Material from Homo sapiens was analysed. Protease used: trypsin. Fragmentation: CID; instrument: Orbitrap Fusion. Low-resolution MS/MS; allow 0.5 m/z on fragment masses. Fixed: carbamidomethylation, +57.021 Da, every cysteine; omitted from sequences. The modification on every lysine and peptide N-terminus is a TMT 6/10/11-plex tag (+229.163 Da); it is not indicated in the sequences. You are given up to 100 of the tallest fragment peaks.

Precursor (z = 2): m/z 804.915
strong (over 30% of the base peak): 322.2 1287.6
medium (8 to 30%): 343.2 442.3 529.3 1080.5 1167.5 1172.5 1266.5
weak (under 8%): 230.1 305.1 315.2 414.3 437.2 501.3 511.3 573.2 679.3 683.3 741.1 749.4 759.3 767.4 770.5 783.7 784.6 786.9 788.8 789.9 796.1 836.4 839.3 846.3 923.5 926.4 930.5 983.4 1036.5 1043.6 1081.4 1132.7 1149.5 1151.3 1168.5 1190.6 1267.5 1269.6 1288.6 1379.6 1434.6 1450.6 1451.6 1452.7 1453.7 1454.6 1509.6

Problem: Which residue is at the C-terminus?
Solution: R (arginine).

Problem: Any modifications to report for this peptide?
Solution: Nope.

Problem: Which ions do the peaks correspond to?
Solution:
1287.6  b10
322.2  y2
1167.5  y10
1080.5  y9
1266.5  y11
529.3  b3
442.3  b2
343.2  b1
1172.5  b9
796.1  precursor-H2O^2
1288.6  b10 M+1
315.2  a1
1434.6  b11
1168.5  y10 M+1
437.2  y3
414.3  a2
305.1  y2-NH3
1043.6  b8
1267.5  y11 M+1
930.5  b7
1081.4  y9 M+1
983.4  y8
1269.6  b10-H2O
770.5  b6
511.3  b3-H2O
1149.5  y10-H2O
501.3  a3
679.3  y5

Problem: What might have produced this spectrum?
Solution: {"LVSPGSCLEDFR": 0.99}

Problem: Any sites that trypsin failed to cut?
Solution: It has none.

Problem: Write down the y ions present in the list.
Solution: y2, y3, y5, y8, y9, y10 and y11.

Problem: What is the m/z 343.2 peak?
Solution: m/z 343.2 is b1: the first residue (L), charge 1+.

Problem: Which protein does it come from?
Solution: Collagen alpha-2(IV) chain (COL4A2, P08572), residues 1640 to 1651 (shared; other genes: 1).